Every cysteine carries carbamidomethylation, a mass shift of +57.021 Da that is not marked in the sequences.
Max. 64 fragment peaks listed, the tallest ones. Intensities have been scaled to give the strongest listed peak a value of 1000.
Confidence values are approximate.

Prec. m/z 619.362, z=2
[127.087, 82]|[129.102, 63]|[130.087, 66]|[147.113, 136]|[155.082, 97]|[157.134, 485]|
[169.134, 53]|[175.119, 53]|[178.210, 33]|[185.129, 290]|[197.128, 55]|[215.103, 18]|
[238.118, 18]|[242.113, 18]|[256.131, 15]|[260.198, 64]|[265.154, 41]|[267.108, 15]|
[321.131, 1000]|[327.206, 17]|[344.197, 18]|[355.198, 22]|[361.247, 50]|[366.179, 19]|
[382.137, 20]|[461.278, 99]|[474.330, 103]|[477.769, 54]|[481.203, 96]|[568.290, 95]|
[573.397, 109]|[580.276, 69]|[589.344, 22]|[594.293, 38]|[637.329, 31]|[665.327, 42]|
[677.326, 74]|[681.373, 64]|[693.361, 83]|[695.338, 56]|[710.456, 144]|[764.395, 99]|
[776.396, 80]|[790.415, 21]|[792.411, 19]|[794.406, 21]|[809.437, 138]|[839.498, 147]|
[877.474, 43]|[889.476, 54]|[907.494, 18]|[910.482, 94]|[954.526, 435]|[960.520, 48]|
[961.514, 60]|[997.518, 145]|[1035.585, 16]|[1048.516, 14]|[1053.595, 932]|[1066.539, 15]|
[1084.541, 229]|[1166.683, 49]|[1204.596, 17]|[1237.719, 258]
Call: AIVDEHVLTIK
Posterior probability: 99%
Competing matches: none close
PTMs: none
Explained intensity: 56%
Bonds covered: 10 of 10
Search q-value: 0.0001
Protein's organism: Trichoplusia ni
Measured neutral mass: 1236.709 Da
Order not shown by the fragments: none
Identified fragments: 147.113 -> y1, 260.198 -> y2, 361.247 -> y3, 474.330 -> y4, 573.397 -> y5, 710.456 -> y6, 839.498 -> y7, 954.526 -> y8, 477.769 -> y8++, 1053.595 -> y9, 1166.683 -> y10, 185.129 -> b2, 665.327 -> b6, 764.395 -> b7, 877.474 -> b8, 129.102 -> y1-H2O, 130.087 -> y1-NH3, 1035.585 -> y9-H2O, 960.520 -> b9-H2O, 157.134 -> a2, 637.329 -> a6, 1237.719 -> parent, 215.103 -> internal-VD, 267.108 -> internal-EH, 366.179 -> internal-EHV, 382.137 -> internal-DEH, 481.203 -> internal-VDEH

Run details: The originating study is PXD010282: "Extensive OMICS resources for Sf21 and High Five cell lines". Organisms in this study: Spodoptera frugiperda and Trichoplusia ni. Experimental condition: strain: High Five; material: cells; extract: tryptic peptides, high pH reversed-phase prefractionated; method: MaxQuant Andromeda peak list, HCD FTMS. Peptides were produced with trypsin as the protease. Processing: isotope clusters collapsed and converted to charge 1; other peaks left as measured.